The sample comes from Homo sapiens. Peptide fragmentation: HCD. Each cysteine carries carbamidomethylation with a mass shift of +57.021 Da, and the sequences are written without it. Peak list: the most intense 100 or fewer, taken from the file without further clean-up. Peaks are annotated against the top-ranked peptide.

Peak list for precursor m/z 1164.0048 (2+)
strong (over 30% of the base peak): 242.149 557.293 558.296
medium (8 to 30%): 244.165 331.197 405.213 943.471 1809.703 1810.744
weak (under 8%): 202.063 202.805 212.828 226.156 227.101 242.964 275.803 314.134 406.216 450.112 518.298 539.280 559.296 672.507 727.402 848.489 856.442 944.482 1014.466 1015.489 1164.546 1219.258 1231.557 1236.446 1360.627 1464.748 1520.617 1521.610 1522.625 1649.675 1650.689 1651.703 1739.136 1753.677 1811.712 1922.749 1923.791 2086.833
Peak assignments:
226.156 y2-H2O
227.101 int. PE
242.149 b2
244.165 y2
314.134 int. PES
331.197 y3
405.213 b3
406.216 b3 13C
450.112 int. CEC
518.298 b4
539.280 y5-H2O
557.293 y5
558.296 y5 13C
559.296 y5 13C2
727.402 y7
856.442 y8
943.471 y9
944.482 y9 13C
1231.557 y11
1649.675 y14
1753.677 b14-NH3
1809.703 y15
Leading candidate: LQYICECECQSEGIPESPK - 99%
Modified residues: only the fixed ones
Theoretical neutral mass: 2325.9916 Da
Protein match: Integrin beta-1 (ITGB1, P05556)
Residues: 458-476
Protein's organism: Homo sapiens
Residues the ladder does not order: L1-Q2, E6-E8, C9-Q10, G13-I14, P15-E16, P18-K19